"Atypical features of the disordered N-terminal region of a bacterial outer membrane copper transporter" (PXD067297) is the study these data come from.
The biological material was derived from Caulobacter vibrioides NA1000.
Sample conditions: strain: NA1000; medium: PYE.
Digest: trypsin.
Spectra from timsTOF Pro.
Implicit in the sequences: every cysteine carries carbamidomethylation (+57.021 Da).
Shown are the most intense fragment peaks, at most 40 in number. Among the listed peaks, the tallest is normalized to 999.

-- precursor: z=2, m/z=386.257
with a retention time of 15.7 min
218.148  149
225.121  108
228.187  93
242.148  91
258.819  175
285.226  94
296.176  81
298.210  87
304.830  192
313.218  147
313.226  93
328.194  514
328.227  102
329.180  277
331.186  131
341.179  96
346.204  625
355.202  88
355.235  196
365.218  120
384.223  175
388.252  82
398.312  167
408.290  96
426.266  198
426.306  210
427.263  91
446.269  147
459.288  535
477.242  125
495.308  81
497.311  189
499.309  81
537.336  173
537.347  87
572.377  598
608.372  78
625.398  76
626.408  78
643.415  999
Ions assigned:
* 218.15 = y(2)
* 242.15 = internal-IQ
* 285.23 = a(3)
* 298.21 = internal-ALI
* 313.23 = b(3)
* 328.19 = y(3)-H2O
* 329.18 = y(3)-NH3
* 346.20 = y(3)
* 355.24 = internal-LIQ
* 398.31 = a(4)
* 408.29 = b(4)-H2O
* 426.27 = internal-ALIQ
* 426.31 = b(4)
* 459.29 = y(4)
* 537.34 = b(5)-NH3
* 572.38 = y(5)
* 608.37 = b(6)-NH3
* 625.40 = b(6)
* 643.42 = y(6)
Call: KALIQAK (prob. 99%)
Matched intensity: 68%
Organism: Caulobacter vibrioides
Measured neutral mass: 770.499 Da